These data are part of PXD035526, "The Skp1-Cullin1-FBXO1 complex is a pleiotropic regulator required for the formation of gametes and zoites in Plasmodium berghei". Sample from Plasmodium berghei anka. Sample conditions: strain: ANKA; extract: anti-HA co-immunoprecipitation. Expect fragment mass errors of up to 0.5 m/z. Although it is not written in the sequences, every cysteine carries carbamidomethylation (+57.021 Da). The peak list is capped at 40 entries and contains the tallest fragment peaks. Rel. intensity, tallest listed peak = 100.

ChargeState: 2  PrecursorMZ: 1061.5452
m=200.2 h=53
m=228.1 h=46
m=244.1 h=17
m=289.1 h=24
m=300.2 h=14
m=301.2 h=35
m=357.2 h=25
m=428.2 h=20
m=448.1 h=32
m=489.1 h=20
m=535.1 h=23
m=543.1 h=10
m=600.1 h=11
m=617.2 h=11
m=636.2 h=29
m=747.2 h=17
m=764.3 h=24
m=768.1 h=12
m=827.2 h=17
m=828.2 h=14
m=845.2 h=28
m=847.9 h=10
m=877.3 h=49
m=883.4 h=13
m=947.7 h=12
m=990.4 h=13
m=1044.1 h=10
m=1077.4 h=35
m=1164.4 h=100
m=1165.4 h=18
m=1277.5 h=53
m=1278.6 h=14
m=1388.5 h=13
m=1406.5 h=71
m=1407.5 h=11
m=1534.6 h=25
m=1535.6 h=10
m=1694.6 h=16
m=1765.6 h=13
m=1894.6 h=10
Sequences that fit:
1. NIEACKEISSILQTSFGPK (0.99)
Error: -0.8 ppm
Neutral mass: 2121.076 Da
Order taken from the database: N1-I2, P18-K19
Annotation: 244.1 = y2, 301.2 = y3, 448.1 = y4, 535.1 = y5, 636.2 = y6, 764.3 = y7, 877.3 = y8, 990.4 = y9, 1077.4 = y10, 1164.4 = y11, 1277.5 = y12, 1406.5 = y13, 1534.6 = y14, 768.1 = y14^2, 1694.6 = y15, 847.9 = y15^2, 1765.6 = y16, 883.4 = y16^2, 1894.6 = y17, 947.7 = y17^2, 228.1 = b2, 357.2 = b3, 428.2 = b4, 845.2 = b7, 747.2 = y7-NH3, 1388.5 = y13-H2O, 827.2 = b7-H2O, 200.2 = a2, 1165.4 = y11 13C, 1278.6 = y12 13C, 1407.5 = y13 13C, 1535.6 = y14 13C